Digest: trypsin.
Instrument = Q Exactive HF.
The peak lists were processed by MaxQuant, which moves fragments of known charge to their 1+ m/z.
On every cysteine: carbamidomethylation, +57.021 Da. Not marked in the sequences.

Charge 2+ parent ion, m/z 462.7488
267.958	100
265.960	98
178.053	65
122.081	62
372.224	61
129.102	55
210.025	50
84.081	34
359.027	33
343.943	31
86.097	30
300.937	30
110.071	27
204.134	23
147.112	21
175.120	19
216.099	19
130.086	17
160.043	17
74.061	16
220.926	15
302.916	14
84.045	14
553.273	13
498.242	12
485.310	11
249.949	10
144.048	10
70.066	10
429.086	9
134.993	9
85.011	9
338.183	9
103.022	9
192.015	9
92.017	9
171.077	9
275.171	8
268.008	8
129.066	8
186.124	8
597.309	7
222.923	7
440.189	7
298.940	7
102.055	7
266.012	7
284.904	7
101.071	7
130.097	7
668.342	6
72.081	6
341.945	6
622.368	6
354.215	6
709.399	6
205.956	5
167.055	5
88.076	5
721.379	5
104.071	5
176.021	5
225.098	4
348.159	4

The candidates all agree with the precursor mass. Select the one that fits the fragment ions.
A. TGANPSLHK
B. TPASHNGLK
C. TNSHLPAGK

Candidate C: TNSHLPAGK.

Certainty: 0.99
Interpreted peaks: {"y1": 147.112, "y2": 204.134, "y3": 275.171, "y4": 372.224, "y5": 485.310, "y6": 622.368, "y7": 709.399, "b2": 216.099, "b4": 440.189, "b5": 553.273, "y1-H2O": 129.102, "y1-NH3": 130.086, "y2-H2O": 186.124, "y4-H2O": 354.215, "a1": 74.061, "int. SHL": 338.183, "P immonium": 70.066, "K-NH3 immonium": 84.081, "L/I immonium": 86.097, "H immonium": 110.071}